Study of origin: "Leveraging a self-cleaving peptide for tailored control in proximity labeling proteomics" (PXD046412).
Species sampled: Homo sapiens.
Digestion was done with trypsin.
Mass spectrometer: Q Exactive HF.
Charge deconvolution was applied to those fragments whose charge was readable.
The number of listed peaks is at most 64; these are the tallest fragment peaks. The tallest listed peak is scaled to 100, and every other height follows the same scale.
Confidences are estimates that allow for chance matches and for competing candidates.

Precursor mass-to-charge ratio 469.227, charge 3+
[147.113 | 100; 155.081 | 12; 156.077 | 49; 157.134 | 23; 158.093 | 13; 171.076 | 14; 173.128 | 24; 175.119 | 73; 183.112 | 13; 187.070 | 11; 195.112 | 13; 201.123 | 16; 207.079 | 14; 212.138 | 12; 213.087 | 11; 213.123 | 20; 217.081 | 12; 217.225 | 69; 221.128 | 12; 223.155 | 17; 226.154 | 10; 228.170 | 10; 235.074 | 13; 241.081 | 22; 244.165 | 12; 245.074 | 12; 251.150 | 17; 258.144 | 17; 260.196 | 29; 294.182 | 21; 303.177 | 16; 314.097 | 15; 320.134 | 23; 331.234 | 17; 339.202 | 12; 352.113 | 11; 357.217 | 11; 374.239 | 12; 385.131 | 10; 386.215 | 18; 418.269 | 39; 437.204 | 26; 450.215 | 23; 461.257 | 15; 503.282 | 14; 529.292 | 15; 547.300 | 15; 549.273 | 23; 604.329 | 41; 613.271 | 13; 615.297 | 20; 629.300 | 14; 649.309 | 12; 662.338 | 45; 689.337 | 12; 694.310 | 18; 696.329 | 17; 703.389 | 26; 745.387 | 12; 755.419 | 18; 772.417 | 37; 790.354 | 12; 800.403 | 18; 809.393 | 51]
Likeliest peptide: KVEEEEDESALK
Match probability: 99%
Competing matches: nothing close
PTMs: none; Monoisotopic mass: 1404.6620 Da; Bonds covered: 8 of 11; Protein's organism: Homo sapiens; Order taken from the database: K1-V2, D7-E8
Marked peaks:
[147.113 | 100 (y1); 155.081 | 12 (?); 156.077 | 49 (?); 157.134 | 23 (?); 158.093 | 13 (?); 171.076 | 14 (?); 173.128 | 24 (?); 175.119 | 73 (?); 183.112 | 13 (?); 187.070 | 11 (?); 195.112 | 13 (?); 201.123 | 16 (y4-NH3^2); 207.079 | 14 (?); 212.138 | 12 (?); 213.087 | 11 (?); 213.123 | 20 (?); 217.081 | 12 (?); 217.225 | 69 (?); 221.128 | 12 (?); 223.155 | 17 (?); 226.154 | 10 (?); 228.170 | 10 (b2); 235.074 | 13 (?); 241.081 | 22 (?); 244.165 | 12 (?); 245.074 | 12 (?); 251.150 | 17 (?); 258.144 | 17 (?); 260.196 | 29 (y2); 294.182 | 21 (?); 303.177 | 16 (?); 314.097 | 15 (?); 320.134 | 23 (?); 331.234 | 17 (y3); 339.202 | 12 (b3-H2O); 352.113 | 11 (?); 357.217 | 11 (b3); 374.239 | 12 (?); 385.131 | 10 (?); 386.215 | 18 (?); 418.269 | 39 (y4); 437.204 | 26 (?); 450.215 | 23 (?); 461.257 | 15 (?); 503.282 | 14 (?); 529.292 | 15 (y5-H2O); 547.300 | 15 (?); 549.273 | 23 (?); 604.329 | 41 (?); 613.271 | 13 (?); 615.297 | 20 (b5); 629.300 | 14 (?); 649.309 | 12 (?); 662.338 | 45 (y6); 689.337 | 12 (?); 694.310 | 18 (?); 696.329 | 17 (?); 703.389 | 26 (?); 745.387 | 12 (?); 755.419 | 18 (?); 772.417 | 37 (?); 790.354 | 12 (?); 800.403 | 18 (?); 809.393 | 51 (?)]